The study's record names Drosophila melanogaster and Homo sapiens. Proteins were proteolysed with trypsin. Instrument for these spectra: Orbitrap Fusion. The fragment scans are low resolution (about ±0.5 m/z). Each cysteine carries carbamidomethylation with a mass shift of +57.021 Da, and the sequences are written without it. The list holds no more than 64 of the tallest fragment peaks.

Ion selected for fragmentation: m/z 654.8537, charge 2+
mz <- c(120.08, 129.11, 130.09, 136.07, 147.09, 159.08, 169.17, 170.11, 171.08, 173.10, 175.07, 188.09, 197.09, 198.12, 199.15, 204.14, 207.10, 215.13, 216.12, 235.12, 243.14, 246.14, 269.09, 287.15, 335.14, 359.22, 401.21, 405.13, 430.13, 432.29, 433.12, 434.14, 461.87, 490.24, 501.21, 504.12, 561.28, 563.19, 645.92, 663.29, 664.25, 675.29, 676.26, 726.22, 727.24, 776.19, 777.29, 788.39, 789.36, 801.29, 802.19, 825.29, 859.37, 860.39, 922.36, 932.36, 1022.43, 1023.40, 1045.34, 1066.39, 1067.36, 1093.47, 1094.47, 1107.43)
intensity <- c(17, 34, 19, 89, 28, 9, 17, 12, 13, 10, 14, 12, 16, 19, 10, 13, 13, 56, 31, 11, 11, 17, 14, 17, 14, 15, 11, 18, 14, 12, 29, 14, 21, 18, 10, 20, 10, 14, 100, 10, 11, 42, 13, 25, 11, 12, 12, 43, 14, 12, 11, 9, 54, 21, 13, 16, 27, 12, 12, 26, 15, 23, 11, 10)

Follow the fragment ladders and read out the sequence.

Charge 2+ and m/z 654.8537 put the neutral mass of the precursor at 1307.693 Da.

The y series is read from the C-terminus and starts from water plus a proton (19.018):
y1 147.09: +128.07 = K/Q
y2 246.14: +99.05 = V
y3 359.22: +113.08 = L/I
y4 490.24: +131.02 = M
y5 561.28: +71.04 = A
y6 675.29: +114.01 = N
y7 788.39: +113.10 = L/I
y8 859.37: +70.98 = A
y9 1022.43: +163.06 = Y
y10 1093.47: +71.04 = A
Step from the last y ion to MH+: 215.23 = perhaps K/Q + S, or N + T (order unknown)

Partial sequence: [215.23]AYALNAMLV(K/Q). L = Leu or Ile.

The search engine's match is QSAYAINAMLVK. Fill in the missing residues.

QS accounts for the 215.23 gap (calc. 215.091).
The whole peptide comes to 1307.691 Da, against 1307.693 measured.

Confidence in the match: high, 99%
Assigned peaks: 645.92 p-H2O^2; 136.07 Y immonium; 859.37 y8; 788.39 y7; 675.29 y6; 129.11 y1-H2O; 433.12 b4-NH3; 147.09 y1; 1022.43 y9; 1093.47 y10; 860.39 y8+i; 504.12 b5-NH3; 198.12 b2-H2O; 490.24 y4; 246.14 y2; 287.15 b3; 932.36 b9-H2O; 359.22 y3; 269.09 b3-H2O; 789.36 y7+i; 676.26 y6+i; 801.29 b8-H2O; 1023.40 y9+i; 188.09 a2; 1094.47 y10+i; 561.28 y5